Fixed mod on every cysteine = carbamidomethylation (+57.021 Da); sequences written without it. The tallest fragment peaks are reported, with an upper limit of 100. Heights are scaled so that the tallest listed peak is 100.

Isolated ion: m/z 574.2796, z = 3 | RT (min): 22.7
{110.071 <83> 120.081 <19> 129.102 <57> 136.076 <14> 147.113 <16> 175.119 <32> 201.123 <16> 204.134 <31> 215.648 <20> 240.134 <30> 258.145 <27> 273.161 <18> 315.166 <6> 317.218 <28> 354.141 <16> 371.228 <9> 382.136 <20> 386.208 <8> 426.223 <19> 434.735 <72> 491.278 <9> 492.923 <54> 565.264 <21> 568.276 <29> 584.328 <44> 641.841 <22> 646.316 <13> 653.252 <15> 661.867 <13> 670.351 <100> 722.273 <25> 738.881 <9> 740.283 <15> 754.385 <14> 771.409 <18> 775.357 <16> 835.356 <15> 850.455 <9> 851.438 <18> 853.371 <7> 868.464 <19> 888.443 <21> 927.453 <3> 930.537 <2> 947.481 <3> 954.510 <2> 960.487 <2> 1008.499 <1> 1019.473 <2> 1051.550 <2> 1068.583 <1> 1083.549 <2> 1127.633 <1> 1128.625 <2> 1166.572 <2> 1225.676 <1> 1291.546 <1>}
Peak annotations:
175.12  y1 +R
215.65  y3^2 +RV
273.16  y4^2 +D
771.41  y6 +PE
386.21  y6^2
868.46  y7 +P
434.74  y7^2
491.28  y8^2 +L
1068.58  y9 +S
584.33  y10^2 +V
641.84  y11^2 +D
670.35  y12^2 +G
738.88  y13^2 +H
492.92  y13^3
382.14  b3 +(ac)-SDH
653.25  b6 +GDV
740.28  b7 +S
853.37  b8 +L
1291.55  b12
754.39  y6-17
850.46  y7-18
851.44  y7-17
426.22  y7-17^2
1051.55  y9-17
722.27  b7-18
835.36  b8-18
354.14  a3
568.28  precursor-18^3
201.12  int SL
110.07  imm. H
Best match: (ac)-SDHGDVSLPPEDRVR 99%
PTMs: acetylation on the N-terminus | Molecular formula: C71H113N23O27 | Share of listed intensity explained: 68% | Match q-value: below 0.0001 | From protein: STAM-binding protein (STAMBP, O95630) | Species: Homo sapiens | Order taken from the database: S1-D2, P10-E11, R13-V14

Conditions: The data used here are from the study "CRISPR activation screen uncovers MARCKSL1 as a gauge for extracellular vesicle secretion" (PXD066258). The sample was taken from Homo sapiens. For digestion, trypsin was used. Which fragmentation method? HCD.